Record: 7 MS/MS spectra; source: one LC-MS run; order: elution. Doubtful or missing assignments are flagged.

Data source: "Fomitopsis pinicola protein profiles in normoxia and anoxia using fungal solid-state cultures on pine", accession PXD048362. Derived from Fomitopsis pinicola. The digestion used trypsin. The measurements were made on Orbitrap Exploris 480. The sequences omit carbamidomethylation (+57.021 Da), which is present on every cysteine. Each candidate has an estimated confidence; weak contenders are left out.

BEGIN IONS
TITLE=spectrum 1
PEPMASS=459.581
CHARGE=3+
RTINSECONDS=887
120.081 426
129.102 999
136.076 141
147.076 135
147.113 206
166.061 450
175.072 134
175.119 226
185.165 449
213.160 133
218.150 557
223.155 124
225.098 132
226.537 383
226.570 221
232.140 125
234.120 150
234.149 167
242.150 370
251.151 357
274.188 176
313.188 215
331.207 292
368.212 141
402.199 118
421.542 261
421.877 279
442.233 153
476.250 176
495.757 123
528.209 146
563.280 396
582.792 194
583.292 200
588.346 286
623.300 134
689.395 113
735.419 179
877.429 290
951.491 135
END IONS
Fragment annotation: 129.102 = y1-H2O | 147.113 = y1 | 185.165 = a2 | 213.160 = b2 | 495.757 = y8^2 | 582.792 = y10^2 | 583.292 = y10^2 iso1 | 877.429 = y7
Matches:
1. IVSSIEQKEESK (90%)
Chemical formula: C58H101N15O23
Calculated monoisotopic mass: 1375.7195 Da
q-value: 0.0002
Observed mass: 1375.721 Da
Apparently also in the isolation window: IHSSSEFKEVGR [z=3] - 175.119 = y1 | 232.140 = y2 | 251.151 = b2 | 331.207 = y3 | 588.346 = y5 | 735.419 = y6 | 951.491 = y8

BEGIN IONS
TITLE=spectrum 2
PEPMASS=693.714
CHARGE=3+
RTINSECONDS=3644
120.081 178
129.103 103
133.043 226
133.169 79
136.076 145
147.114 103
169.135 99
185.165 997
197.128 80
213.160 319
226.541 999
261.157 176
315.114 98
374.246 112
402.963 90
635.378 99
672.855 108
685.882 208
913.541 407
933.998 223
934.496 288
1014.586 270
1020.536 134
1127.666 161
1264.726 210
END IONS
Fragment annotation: 129.103 = y1-H2O | 133.043 = C(cam) immonium | 147.114 = y1 | 169.135 = internal PV-CO | 185.165 = a2 | 197.128 = internal PV | 213.160 = b2 | 261.157 = y3 | 374.246 = y4 | 672.855 = b13-H2O^2 | 913.541 = y9 | 933.998 = y18^2 | 934.496 = y18^2 iso1 | 1014.586 = y10 | 1127.666 = y11 | 1264.726 = y12
Matches:
1. IVCTAAAQHLTPVTLELGGK (90%)
Chemical formula: C91H155N25O28S
Calculated monoisotopic mass: 2078.1194 Da
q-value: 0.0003
Source protein: Aldehyde dehydrogenase (FOMPIDRAFT_1023287, S8E8Q3)
Protein positions: 204-223
Observed mass: 2078.120 Da

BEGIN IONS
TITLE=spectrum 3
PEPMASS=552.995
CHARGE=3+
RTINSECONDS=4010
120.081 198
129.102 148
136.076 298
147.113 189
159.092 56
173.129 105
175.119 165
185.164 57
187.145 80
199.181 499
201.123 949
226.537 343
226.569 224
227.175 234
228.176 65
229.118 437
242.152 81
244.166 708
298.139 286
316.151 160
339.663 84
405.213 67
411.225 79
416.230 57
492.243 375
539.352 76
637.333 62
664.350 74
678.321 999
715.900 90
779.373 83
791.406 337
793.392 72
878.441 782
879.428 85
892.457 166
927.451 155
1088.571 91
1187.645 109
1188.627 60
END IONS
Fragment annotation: 129.102 = y1-H2O | 147.113 = y1 | 199.181 = a2 | 227.175 = b2 | 244.166 = y2 | 539.352 = y5 | 715.900 = y13^2
Matches:
1. LLVEEGLNHLPVVPK (75%)
Observed mass: 1655.963 Da
Apparently also in the isolation window: DLSLWSTER [z=2] - 175.119 = y1 | 229.118 = b2 | 316.151 = b3 | 492.243 = y4 | 678.321 = y5 | 791.406 = y6 | 878.441 = y7

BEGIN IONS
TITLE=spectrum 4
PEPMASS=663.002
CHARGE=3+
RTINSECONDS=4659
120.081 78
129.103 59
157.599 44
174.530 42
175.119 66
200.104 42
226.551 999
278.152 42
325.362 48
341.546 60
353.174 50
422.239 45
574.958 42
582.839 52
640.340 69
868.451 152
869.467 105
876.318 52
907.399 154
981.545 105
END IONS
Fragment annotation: 175.119 = y1 | 640.340 = b6 | 868.451 = b8 | 907.399 = y8 | 981.545 = b9
Matches:
1. RLPDSAIDLVDEACASVR (90%)
Chemical formula: C82H139N25O30S
Calculated monoisotopic mass: 1985.9840 Da
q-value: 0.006
Observed mass: 1985.984 Da

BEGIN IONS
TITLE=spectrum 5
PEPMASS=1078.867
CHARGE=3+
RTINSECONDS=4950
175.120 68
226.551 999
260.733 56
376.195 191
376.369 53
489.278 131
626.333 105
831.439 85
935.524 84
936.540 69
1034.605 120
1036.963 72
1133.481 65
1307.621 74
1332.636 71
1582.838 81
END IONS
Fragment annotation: 175.120 = y1 | 376.195 = y3 | 489.278 = y4 | 626.333 = b5 | 831.439 = y7 | 935.524 = b8 | 1034.605 = b9 | 1307.621 = y11
Matches:
1. LLDHFPLVVFQTGSGTQSNM[+15.9949]NTNEVISNR (90%)
Chemical formula: C139H220N40O47S
Calculated monoisotopic mass: 3233.5775 Da
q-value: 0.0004
Source protein: fumarate hydratase (FOMPIDRAFT_1021913, S8EGJ3)
Protein positions: 88-116
Observed mass: 3233.579 Da

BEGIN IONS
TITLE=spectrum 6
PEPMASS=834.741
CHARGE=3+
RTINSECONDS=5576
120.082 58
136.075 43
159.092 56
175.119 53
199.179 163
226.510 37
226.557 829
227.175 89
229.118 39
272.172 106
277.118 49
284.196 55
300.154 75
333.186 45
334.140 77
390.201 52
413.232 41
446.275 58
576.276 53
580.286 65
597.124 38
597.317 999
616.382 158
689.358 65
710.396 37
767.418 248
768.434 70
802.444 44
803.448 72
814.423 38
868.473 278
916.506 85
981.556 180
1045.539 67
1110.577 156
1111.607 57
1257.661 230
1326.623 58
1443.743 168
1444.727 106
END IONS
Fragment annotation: 120.082 = F immonium | 159.092 = W immonium | 175.119 = y1 | 229.118 = b2 | 333.186 = y3 | 446.275 = y4 | 580.286 = y10-NH3^2 | 616.382 = y6 | 802.444 = y7 | 916.506 = y8 | 1045.539 = y9 | 1326.623 = b13
Matches:
1. LDTLVAHDFDAGAMENWGLITGR (90%)
Chemical formula: C110H168N30O35S
Calculated monoisotopic mass: 2501.2009 Da
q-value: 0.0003
Source protein: Aminopeptidase (FOMPIDRAFT_1169421, S8DMV1)
Protein positions: 284-306
Observed mass: 2501.201 Da
Apparently also in the isolation window: LLGEFELTGIPPMPR [z=2] - 227.175 = b2 | 272.172 = y2 | 284.196 = b3 | 597.317 = y5 | 710.396 = y6 | 767.418 = y7 | 868.473 = y8 | 981.556 = y9 | 1257.661 = y11

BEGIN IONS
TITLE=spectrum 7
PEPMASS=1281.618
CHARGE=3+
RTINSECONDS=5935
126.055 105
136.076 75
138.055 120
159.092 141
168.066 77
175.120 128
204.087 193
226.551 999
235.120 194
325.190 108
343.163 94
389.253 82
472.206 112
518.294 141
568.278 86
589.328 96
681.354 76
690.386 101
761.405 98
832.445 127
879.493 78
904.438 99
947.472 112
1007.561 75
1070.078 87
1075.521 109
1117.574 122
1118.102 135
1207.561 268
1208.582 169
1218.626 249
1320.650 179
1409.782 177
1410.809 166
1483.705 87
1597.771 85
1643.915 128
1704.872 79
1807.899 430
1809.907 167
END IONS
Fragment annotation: 136.076 = Y immonium | 159.092 = W immonium | 175.120 = y1 | 325.190 = internal PLN | 343.163 = b3 | 389.253 = y3 | 518.294 = y4 | 568.278 = b6-H2O | 589.328 = y5 | 681.354 = b7-H2O | 690.386 = y6 | 761.405 = y7 | 832.445 = y8 | 904.438 = y16^2 | 947.472 = y9 | 1207.561 = y11 | 1320.650 = y12 | 1483.705 = y13 | 1597.771 = y14 | 1807.899 = y16
Matches:
1. ENVATALSYSAAWLGGNGCIPLNYLMEDAATAEITR (90%)
Chemical formula: C167H260N44O56S2
Calculated monoisotopic mass: 3841.8291 Da
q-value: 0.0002
Source protein: malate synthase (FOMPIDRAFT_1021806, S8FTN2)
Protein positions: 415-450
Observed mass: 3841.832 Da